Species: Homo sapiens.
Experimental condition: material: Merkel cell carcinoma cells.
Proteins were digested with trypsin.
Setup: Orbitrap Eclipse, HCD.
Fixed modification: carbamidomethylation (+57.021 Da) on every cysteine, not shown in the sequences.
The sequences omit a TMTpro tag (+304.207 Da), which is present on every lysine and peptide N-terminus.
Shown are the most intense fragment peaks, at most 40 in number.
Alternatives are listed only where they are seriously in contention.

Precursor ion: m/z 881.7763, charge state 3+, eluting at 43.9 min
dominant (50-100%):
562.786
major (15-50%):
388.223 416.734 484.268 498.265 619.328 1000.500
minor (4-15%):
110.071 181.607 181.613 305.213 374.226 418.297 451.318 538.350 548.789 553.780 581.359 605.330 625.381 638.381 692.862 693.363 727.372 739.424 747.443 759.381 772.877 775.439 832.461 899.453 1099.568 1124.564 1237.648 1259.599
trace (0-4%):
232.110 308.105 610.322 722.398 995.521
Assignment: LYGHGYEIFCVTCNSSK - near certain, 99%
Mods: only the fixed ones
Chemical formula: C105[13C]14H181N25[15N]4O34S2
Precursor mass error: -1.8 ppm
Explained intensity: 84%
Protein: Elongator complex protein 2 (ELP2, Q6IA86)
Location: 563-579
Taxon: Homo sapiens
Neutral mass: 2642.307 Da
Assigned peaks: b7++ = 562.786, b5++ = 416.734, b8++ = 619.328, b6++ = 498.265, b4++ = 388.223, y6 = 1000.500, b3 = 638.381, y4 = 739.424, y2 = 538.350, y1 = 451.318, y3 = 625.381, y5 = 899.453, b4 = 775.439, b9++ M+1 = 693.363, b7 = 1124.564, b1 = 418.297, b9++ = 692.862, b7-H2O++ = 553.780, b2 = 581.359, a4 = 747.443, whole tag = 305.213, imm. H = 110.071, y7 = 1099.568, b5 = 832.461, y8 = 1259.599, b8 = 1237.648, b10++ = 772.877, FC internal = 308.105, b8-H2O++ = 610.322, y4-NH3 = 722.398, b6 = 995.521